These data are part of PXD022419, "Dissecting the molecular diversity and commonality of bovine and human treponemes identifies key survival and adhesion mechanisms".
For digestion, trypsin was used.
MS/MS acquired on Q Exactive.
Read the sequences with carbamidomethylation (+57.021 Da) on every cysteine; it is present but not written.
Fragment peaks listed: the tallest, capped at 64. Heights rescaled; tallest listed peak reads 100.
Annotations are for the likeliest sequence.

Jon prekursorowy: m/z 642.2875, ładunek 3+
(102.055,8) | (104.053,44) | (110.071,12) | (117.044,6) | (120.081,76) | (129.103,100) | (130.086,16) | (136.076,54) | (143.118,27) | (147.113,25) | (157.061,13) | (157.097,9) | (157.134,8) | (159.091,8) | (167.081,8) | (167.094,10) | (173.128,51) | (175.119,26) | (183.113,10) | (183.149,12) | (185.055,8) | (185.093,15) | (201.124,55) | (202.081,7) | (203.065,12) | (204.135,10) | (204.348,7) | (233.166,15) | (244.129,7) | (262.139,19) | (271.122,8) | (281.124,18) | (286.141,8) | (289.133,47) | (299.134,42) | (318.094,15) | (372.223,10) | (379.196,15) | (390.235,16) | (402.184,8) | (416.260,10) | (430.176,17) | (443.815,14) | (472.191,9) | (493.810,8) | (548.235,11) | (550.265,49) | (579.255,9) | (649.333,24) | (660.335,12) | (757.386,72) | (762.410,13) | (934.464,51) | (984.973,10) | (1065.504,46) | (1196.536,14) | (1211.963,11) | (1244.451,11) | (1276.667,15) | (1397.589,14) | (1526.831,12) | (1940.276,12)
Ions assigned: 147.113 y1 +K; 262.139 y2 +D; 390.235 y3 +K; 550.265 y4 +C; 649.333 y5 +V; 762.410 y6 +I; 934.464 y8 +GD; 1065.504 y9 +M; 1196.536 y10 +M; 201.124 b2 +IS; 129.103 y1-H2O; 130.086 y1-NH3; 244.129 y2-H2O; 372.223 y3-H2O; 183.113 b2-H2O; 173.128 a2; 281.124 internal PSN-H2O; 286.141 internal GDI; 299.134 internal PSN; 318.094 internal SDD; 430.176 internal PSNM; 104.053 imm(M)
Ranked matches:
* ISDDPSNMMGDIVCKDK [high, 99%]
Mods: only the fixed ones | Monoisotopic mass: 1923.8376 Da | Matched intensity: 50% | Backbone bonds with an ion: 10 of 16 | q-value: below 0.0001 | Protein: 1-acyl-sn-glycerol-3-phosphate acyltransferase (FUT82_00990, A0A0B7GYV1) | Stretches of unproven order: I1-S2, D3-N7, G10-D11